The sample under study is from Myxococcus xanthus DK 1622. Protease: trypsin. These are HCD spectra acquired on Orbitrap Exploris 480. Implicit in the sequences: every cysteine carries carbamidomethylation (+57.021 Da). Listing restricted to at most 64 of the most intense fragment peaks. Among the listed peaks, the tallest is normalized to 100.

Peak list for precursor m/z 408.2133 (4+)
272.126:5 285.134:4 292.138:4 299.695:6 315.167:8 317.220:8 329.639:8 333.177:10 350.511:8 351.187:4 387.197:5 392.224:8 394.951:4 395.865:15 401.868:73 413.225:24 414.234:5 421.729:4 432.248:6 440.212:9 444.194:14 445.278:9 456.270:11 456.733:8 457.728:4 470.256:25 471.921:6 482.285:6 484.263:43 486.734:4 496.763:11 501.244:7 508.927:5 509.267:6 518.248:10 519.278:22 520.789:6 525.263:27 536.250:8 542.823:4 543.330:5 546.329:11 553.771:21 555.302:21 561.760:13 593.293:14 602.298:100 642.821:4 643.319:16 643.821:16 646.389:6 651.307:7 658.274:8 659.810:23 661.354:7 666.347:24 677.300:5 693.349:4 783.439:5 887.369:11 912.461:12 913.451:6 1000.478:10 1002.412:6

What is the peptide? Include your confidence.
VVIDPGHGGHDTGAIGK
P(correct): 99%
Close rivals: -

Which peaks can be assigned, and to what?
y3	317.220
y11+++	350.511
b12+++	395.865
y13+++	401.868
y14+++	440.212
y5	445.278
y10++	456.733
y11++	525.263
y6	546.329
y12++	553.771
b12++	593.293
y13++	602.298
y14-NH3++	651.307
y14++	659.810
y7	661.354
y10	912.461

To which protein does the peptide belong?
N-acetylmuramoyl-L-alanine amidase (MXAN_3886, Q1D5K7), residues 376 to 392.

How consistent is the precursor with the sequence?
The theoretical m/z is 408.2140, which gives an error of -1.8 ppm.

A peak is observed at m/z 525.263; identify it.
The ion observed at m/z 525.263 is y11++. It represents the last 11 residues (HGGHDTGAIGK), charge 2+.